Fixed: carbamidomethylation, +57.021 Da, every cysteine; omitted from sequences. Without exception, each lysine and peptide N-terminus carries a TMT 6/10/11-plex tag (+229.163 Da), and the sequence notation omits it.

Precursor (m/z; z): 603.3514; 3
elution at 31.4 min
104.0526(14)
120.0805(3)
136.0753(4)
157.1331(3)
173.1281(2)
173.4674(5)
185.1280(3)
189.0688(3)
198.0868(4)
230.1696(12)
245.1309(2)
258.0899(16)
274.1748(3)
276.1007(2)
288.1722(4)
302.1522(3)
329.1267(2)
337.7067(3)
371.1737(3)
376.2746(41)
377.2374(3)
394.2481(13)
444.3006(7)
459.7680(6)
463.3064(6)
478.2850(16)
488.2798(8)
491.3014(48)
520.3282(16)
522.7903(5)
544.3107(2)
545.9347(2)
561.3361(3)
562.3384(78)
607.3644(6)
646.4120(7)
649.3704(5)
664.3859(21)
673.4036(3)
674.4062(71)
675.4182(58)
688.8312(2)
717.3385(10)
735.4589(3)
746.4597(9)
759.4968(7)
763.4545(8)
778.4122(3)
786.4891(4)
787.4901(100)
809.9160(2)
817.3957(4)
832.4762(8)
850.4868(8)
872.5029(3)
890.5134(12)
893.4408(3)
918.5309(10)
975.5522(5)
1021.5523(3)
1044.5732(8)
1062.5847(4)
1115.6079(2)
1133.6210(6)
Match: FTPVLMGSALADK, probability 99%
Mods: only the fixed ones | Molecular formula: C77[13C]8H140N16[15N]2O22S | Mass error: +0.2 ppm | Matched intensity: 75% | Backbone bonds with an ion: 11 of 12 | Source protein: Elongation factor G, mitochondrial (MEF1, G0SBX5) | Residues: 848-860 | Species: Chaetomium thermophilum | Precursor neutral mass: 1807.032 Da | Order not fixed by the main ion series: P3-V4
Peak labels:
104.0526,M immonium
120.0805,F immonium
157.1331,internal-AL-28
185.1280,internal-AL
189.0688,internal-MG
230.1696,cleaved tag
245.1309,internal-LM
258.0899,internal-MGS-18
276.1007,internal-MGS
302.1522,internal-LMG
376.2746,y1
377.2374,b1
478.2850,b2
491.3014,y2
562.3384,y3
646.4120,a4
674.4062,b4
675.4182,y4
746.4597,y5
759.4968,a5
787.4901,b5
872.5029,y7-18
890.5134,y7
918.5309,b6
975.5522,b7
1021.5523,y8
1044.5732,b8-18
1062.5847,b8
1115.6079,b9-18
1133.6210,b9

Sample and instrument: Taxon: Thermochaetoides thermophila. Conditions of this sample: strain: CGMCC 3.17990; material: mycelium; medium: CCM medium; time: 3 days growth; temperature: 30, 50 and 55 °C mixed in one TMT set; fraction: 2. Proteins were proteolysed with trypsin. Acquisition: HCD on Q Exactive Plus.